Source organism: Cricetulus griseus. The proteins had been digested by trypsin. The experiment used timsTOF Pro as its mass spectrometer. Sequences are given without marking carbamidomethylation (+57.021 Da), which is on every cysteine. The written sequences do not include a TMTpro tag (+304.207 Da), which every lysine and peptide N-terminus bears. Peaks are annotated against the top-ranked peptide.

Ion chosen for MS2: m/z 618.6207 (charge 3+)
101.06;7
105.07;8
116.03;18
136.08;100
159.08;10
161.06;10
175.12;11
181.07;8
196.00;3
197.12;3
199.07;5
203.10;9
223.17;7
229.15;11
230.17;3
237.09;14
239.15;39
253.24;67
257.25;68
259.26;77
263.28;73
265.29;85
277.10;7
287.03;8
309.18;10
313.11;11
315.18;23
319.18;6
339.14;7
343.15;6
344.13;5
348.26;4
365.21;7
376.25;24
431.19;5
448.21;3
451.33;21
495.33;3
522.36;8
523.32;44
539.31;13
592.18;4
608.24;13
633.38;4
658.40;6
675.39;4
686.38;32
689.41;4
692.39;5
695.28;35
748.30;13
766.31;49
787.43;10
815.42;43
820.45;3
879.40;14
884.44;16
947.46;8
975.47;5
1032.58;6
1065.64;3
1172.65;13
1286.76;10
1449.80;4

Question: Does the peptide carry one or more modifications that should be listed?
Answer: None to report.

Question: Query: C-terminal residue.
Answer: Arginine, R.

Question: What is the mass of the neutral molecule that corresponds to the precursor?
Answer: Neutral mass = 3 × (m/z − 1.00728) = 1852.840 Da.

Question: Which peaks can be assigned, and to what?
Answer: y(1) at 175.12, y(4) at 448.21, y(5) at 608.24, y(6) at 695.28, y(7) at 766.31, y(8) at 879.40, b(1) at 376.25, b(2) at 523.32, b(3) at 686.38, b(4) at 815.42, y(4)-17 at 431.19, y(7)-18 at 748.30, a(1) at 348.26, a(2) at 495.33, a(4) at 787.43, Imm-Y at 136.08

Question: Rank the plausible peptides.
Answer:
- AFYECLASCEGSR [very high]

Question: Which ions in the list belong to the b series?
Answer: b1, b2, b3 and b4.

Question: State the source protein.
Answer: NF-kappa-B inhibitor-like protein 2 (I79_004459, G3H2P1), residues 60 to 72 (other genes whose proteins hold it: 2).

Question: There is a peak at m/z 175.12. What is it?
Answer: The peak at m/z 175.12 is the ion y(1), which here means the last residue (R), charge 1+.